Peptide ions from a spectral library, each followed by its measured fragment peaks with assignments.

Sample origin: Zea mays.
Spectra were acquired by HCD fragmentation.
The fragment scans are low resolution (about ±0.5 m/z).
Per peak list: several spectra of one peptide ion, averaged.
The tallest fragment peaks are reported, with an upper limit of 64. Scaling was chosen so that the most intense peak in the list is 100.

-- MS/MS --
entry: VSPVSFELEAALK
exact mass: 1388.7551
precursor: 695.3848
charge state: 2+
129.49 [14]  130.26 [8]  136.02 [10]  147.14 [11] [y1+]  157.13 [4]
159.13 [17] [a2+]  169.14 [63] [b2-H2O+]  170.10 [5]  183.14 [4]  185.15 [6]
187.12 [24] [b2+]  197.14 [33]  199.28 [4]  201.13 [7]  207.22 [4]
213.14 [5]  215.18 [9]  229.19 [5]  235.12 [4]  260.20 [6] [y2+]
266.19 [13] [b3-H2O+]  284.20 [15] [b3+]  294.29 [4]  314.18 [4]  331.25 [7] [y3+]
344.27 [4]  364.26 [4]  389.34 [5]  402.36 [11] [y4+]  403.33 [4]
418.28 [4]  502.34 [5]  514.38 [4] [y5-NH3+]  531.40 [10] [y5+]  560.33 [5]
593.50 [8] [y11-H2O++]  602.61 [36] [y11++]  606.34 [4]  644.50 [13] [y6+]  645.67 [6] [y6+ isotope]
646.43 [4]  659.40 [4]  677.47 [5]  730.47 [6]  748.50 [10]
755.54 [6] [y7-H2O+]  773.53 [17] [y7+]  774.54 [7] [y7+ isotope]  785.74 [4]  792.68 [4]
802.52 [4]  835.72 [4]  873.66 [5]  920.59 [21] [y8+]  921.58 [6] [y8+ isotope]
944.65 [5]  973.52 [4]  989.65 [4] [y9-H2O+]  1007.61 [100] [y9+]  1008.61 [33] [y9+ isotope]
1106.70 [23] [y10+]  1107.72 [6] [y10+ isotope]  1203.73 [15] [y11+]  1204.72 [6] [y11+ isotope]
Estimated confidence: very high

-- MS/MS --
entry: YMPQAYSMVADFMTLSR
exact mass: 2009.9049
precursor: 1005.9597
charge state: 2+
129.38 [6]  136.02 [15]  175.17 [13] [y1+]  198.17 [16]  219.18 [26]
226.15 [80]  227.11 [7]  243.18 [6]  262.15 [9] [y2+]  267.14 [18] [a2+]
295.18 [6] [b2+]  297.22 [68]  298.18 [7]  375.31 [8] [y3+]  415.33 [5]
432.33 [19]  460.31 [28]  476.46 [11] [y4+]  477.36 [6]  497.35 [6]
515.34 [7]  519.40 [6]  529.44 [7]  547.38 [8]  563.36 [5] [a5+]
591.36 [8] [b5+]  602.45 [6]  607.43 [9] [y5+]  660.37 [7]  678.36 [10]
754.50 [57] [y6+]  755.49 [13] [y6+ isotope]  784.75 [8]  801.62 [6] [y14-H2O++]  841.66 [12] [b7+]
850.31 [11]  851.23 [7]  859.13 [28] [y15++]  869.50 [25] [y7+]  870.59 [8] [y7+ isotope]
922.49 [9] [y8-H2O+]  923.51 [5]  940.56 [73] [y8+]  941.55 [21] [y8+ isotope]  1039.65 [50] [y9+]
1040.64 [18] [y9+ isotope]  1051.56 [12]  1052.53 [7]  1109.38 [6]  1164.58 [9]
1170.65 [46] [y10+]  1171.68 [15] [y10+ isotope]  1239.67 [7]  1257.71 [100] [y11+]  1258.70 [33] [y11+ isotope]
1376.72 [9] [a12+]  1420.77 [80] [y12+]  1421.80 [32] [y12+ isotope]  1491.85 [79] [y13+]  1492.84 [36] [y13+ isotope]
1602.86 [7] [y14-NH3+]  1619.91 [8]  1716.97 [20] [y15+]  1717.98 [8] [y15+ isotope]
Estimated confidence: very high